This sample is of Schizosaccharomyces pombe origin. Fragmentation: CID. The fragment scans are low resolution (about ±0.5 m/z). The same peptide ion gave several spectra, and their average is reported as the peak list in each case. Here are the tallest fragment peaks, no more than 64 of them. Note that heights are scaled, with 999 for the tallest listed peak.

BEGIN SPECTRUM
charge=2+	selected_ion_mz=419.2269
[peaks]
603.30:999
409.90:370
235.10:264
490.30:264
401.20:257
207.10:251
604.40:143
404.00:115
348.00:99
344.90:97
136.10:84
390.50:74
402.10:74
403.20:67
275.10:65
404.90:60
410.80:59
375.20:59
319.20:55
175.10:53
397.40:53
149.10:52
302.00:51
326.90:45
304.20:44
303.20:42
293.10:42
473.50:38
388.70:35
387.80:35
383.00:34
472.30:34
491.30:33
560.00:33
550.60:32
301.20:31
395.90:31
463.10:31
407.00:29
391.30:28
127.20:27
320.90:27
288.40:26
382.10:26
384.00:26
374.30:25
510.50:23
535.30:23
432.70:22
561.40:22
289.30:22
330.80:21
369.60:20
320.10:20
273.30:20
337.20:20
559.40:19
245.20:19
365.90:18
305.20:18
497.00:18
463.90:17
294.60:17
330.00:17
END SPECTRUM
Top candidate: AYLDSLR - 0.99
Theoretical neutral mass: 836.4392 Da | Bond coverage: 4 of 6 | Residues whose order the peaks leave open: A1-Y2, S5-L6
Peak labels: imm(Y) at 136.10 | y1 at 175.10 | a2 at 207.10 | b2 at 235.10 | b3 at 348.00 | y3 at 375.20 | precursor-H2O²⁺ at 409.90 | b4 at 463.10 | y4-H2O at 472.30 | y4 at 490.30 | y4 iso1 at 491.30 | y5 at 603.30 | y5 iso1 at 604.40